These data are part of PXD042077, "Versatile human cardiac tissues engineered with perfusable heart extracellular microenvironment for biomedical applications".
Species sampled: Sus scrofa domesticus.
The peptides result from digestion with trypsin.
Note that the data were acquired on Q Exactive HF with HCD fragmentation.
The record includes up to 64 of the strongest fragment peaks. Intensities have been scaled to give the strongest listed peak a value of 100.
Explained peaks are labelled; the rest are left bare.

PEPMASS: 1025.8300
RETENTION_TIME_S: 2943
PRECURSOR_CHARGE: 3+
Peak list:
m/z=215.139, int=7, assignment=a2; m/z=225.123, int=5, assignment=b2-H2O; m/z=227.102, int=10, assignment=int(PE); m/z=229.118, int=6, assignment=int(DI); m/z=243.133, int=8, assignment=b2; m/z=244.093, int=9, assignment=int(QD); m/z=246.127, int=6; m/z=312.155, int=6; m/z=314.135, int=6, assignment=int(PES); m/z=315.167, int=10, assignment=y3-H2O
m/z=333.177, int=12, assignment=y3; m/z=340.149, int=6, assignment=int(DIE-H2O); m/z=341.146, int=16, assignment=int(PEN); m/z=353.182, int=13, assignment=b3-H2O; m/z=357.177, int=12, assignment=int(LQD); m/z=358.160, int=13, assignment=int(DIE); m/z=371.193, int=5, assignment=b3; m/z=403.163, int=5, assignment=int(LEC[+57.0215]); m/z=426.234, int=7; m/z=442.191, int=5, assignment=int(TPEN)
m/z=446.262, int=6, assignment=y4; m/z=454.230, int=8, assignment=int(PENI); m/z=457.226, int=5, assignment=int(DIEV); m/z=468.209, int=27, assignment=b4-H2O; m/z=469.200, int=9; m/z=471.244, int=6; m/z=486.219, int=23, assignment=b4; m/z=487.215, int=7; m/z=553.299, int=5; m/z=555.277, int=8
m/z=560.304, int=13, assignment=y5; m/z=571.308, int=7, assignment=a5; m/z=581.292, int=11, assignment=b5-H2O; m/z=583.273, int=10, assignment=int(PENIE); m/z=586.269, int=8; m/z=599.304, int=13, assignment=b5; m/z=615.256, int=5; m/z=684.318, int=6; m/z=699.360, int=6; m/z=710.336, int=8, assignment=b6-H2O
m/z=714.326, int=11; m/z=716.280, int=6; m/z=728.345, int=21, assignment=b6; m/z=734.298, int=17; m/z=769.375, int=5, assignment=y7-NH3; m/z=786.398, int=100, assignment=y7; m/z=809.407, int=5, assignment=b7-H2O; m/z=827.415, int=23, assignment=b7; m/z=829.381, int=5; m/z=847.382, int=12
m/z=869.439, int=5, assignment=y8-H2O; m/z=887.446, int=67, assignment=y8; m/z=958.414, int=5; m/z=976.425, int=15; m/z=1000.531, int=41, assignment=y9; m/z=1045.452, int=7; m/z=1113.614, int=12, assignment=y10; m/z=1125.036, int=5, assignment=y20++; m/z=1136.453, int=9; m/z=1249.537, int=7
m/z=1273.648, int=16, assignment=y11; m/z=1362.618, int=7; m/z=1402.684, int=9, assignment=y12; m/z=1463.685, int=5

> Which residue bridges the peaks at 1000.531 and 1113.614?
The interval measures 113.083 and matches leucine or isoleucine (L/I), residue mass 113.084.

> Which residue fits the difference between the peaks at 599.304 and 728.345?
The residue mass of glutamate (E) is 129.043, which matches the gap of 129.041.

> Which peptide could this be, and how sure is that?
ELQDIEVPESFSGELEC[+57.0215]IITPENIEGK
Conf.: 99%
Other contenders: n/a

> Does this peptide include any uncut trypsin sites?
There are none.